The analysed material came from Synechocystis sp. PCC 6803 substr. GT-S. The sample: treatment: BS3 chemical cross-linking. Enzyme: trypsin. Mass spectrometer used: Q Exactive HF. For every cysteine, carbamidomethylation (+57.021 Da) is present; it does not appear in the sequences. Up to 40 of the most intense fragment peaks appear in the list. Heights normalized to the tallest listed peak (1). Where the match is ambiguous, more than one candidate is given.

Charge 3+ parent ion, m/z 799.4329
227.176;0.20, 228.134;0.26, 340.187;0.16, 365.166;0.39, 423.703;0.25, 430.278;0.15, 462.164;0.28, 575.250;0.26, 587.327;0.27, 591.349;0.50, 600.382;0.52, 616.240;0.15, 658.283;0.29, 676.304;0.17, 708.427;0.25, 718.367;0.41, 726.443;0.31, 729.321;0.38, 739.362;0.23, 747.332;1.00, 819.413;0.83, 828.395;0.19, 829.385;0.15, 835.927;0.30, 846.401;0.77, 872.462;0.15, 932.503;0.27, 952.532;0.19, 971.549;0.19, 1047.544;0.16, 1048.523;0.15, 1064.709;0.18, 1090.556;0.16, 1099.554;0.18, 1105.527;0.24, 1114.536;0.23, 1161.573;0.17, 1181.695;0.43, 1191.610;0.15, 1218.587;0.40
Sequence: LLIGETVPEILGNDLTMNQGIR
Estimated probability: 0.90
Other contenders: none
Modified residues: none
Molecular formula: C104H178N28O34S
Mass error: -0.5 ppm
Matched intensity: 33%
Backbone bonds with an ion: 10 of 21
Protein match: Bacterioferritin BfrB (bfrB, P73287)
Organism: Synechocystis sp.
Stretches of unproven order: I3-V7, P8-E9, N18-R22
Peak identities: y_5 = 587.327, y_6 = 718.367, y_7 = 819.413, y_8 = 932.503, y_9 = 1047.544, y_10 = 1161.573, y_11 = 1218.587, y_15²⁺ = 835.927, b_2 = 227.176, b_7 = 726.443, b_9 = 952.532, b_7-H2O = 708.427, internal PEI = 340.187